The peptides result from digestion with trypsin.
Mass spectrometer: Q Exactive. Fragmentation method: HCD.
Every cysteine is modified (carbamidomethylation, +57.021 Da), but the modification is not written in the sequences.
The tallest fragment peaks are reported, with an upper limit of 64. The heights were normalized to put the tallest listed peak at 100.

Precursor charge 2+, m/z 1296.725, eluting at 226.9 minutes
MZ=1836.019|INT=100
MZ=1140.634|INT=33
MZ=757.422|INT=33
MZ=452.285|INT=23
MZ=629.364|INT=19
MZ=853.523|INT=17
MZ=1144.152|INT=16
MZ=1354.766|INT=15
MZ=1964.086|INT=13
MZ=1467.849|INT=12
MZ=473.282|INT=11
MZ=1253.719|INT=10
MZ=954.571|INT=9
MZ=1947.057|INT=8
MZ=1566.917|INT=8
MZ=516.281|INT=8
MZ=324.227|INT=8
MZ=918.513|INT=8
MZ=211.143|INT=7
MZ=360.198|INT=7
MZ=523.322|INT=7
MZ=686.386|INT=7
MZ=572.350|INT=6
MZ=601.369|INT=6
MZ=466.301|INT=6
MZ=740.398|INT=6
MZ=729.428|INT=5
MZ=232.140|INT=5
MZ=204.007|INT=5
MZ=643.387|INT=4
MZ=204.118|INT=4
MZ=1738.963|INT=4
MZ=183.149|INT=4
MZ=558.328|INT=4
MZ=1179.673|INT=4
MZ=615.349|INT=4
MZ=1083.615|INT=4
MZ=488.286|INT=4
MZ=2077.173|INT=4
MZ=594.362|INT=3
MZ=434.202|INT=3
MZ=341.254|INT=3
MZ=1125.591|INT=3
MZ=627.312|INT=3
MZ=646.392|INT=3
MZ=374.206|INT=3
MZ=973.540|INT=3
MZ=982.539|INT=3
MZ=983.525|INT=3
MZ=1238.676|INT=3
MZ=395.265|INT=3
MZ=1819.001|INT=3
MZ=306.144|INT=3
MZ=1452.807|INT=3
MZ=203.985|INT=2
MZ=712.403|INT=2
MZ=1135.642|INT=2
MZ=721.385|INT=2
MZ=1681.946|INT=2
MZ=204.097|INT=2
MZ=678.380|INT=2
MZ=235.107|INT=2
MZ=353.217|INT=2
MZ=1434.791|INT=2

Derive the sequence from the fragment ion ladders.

Precursor m/z = 1296.725, charge = 2+, neutral mass = 2591.435 Da.

y ladder as read from the C-terminus, with water plus a proton (19.018) as the base:
y2 232.140: +213.122 = a gap, perhaps G + R, or N + V
y3 360.198: +128.058 = Q
y4 473.282: +113.084 = L/I
y5 572.350: +99.068 = V
y6 643.387: +71.037 = A
y8 853.523: +210.136 = a gap, perhaps L/I + P
y9 954.571: +101.048 = T
y10 1083.615: +129.044 = E
y11 1140.634: +57.019 = G
y12 1253.719: +113.085 = L/I
y13 1354.766: +101.047 = T
y14 1467.849: +113.083 = L/I
y15 1566.917: +99.068 = V
y16 1681.946: +115.029 = D
y17 1738.963: +57.017 = G
y18 1836.019: +97.056 = P
y19 1964.086: +128.067 = Q
y20 2077.173: +113.087 = L/I
Subtracting the last y ion from MH+: 515.27 = a gap, left open

b series | from N-terminus | start H+ (1.007):
b2 235.107: +234.100 = a gap, perhaps A + Y, or F + S, or H + P
b3 306.144: +71.037 = A
b5 516.281: +210.137 = a gap, perhaps L/I + P
b6 629.364: +113.083 = L/I
b7 757.422: +128.058 = Q
b 1125.591: +368.169 = a gap, left open
b 1238.676: +113.085 = L/I
b 1452.807: +214.131 = a gap, perhaps L/I + T

What the steps support is (234.100 Da)A(210.137 Da)LQPGDVLTLGET(210.136 Da)AVLQ(213.122 Da); they leave the rest open. Read L as L or I.

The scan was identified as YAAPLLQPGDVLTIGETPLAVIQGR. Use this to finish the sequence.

YA accounts for the 234.100 gap (calc. 234.100).
PL accounts for the 210.137 gap (calc. 210.137).
PL accounts for the 210.136 gap (calc. 210.137).
GR accounts for the 213.122 gap (calc. 213.123).
The whole peptide comes to 2591.432 Da, against 2591.435 measured.

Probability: 99%
Marked peaks: 232.140 y(2), 360.198 y(3), 473.282 y(4), 572.350 y(5), 643.387 y(6), 853.523 y(8), 954.571 y(9), 1083.615 y(10), 1140.634 y(11), 1253.719 y(12), 1354.766 y(13), 1467.849 y(14), 1566.917 y(15), 1681.946 y(16), 1738.963 y(17), 1836.019 y(18), 918.513 y(18)^2, 1964.086 y(19), 982.539 y(19)^2, 2077.173 y(20), 1144.152 y(22)^2, 1179.673 y(23)^2, 235.107 b(2), 306.144 b(3), 516.281 b(5), 629.364 b(6), 757.422 b(7), 1125.591 b(11), 1238.676 b(12), 1452.807 b(14), 1819.001 y(18)-NH3, 1947.057 y(19)-NH3, 973.540 y(19)-H2O^2, 1135.642 y(22)-NH3^2, 740.398 b(7)-NH3, 1434.791 b(14)-H2O, 488.286 a(5), 601.369 a(6), 729.428 a(7), 183.149 int. PL-CO, 211.143 int. PL, 324.227 int. PLL, 353.217 int. AAPL, 395.265 int. APLL, 452.285 int. PLLQ